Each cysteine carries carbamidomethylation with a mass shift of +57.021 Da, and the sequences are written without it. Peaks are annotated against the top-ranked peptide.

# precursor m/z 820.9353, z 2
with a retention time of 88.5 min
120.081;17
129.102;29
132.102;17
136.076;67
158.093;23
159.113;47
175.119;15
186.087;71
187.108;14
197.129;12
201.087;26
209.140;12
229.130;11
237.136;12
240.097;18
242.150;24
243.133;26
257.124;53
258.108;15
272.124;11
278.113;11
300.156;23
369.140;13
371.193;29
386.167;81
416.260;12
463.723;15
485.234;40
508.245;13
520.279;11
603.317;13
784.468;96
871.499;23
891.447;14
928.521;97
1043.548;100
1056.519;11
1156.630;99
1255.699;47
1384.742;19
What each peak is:
175.119: y1
416.260: y3
784.468: y7
871.499: y8
928.521: y9
1043.548: y10
1156.630: y11
1255.699: y12
1384.742: y13
186.087: b2
257.124: b3
386.167: b4
485.234: b5
240.097: b3-NH3
369.140: b4-NH3
158.093: a2
229.130: a3
201.087: internal AE
242.150: internal LQ
272.124: internal AAE
300.156: internal AEV
371.193: internal AAEV
Peptide candidates: {"NAAEVLDGSPSALQLR": "confident, 99%"}
Elemental formula: C69H117N21O25; Error: +1.9 ppm; Intensity explained: 72%; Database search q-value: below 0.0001; Order not shown by the fragments: N1-A2, P10-L13, Q14-L15

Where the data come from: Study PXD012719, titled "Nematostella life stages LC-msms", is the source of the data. The analysed material came from Nematostella vectensis. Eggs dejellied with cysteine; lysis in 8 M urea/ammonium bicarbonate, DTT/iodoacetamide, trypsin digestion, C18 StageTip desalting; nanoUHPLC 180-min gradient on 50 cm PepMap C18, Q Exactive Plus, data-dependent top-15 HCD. The protease here was trypsin. Spectra were acquired by HCD fragmentation.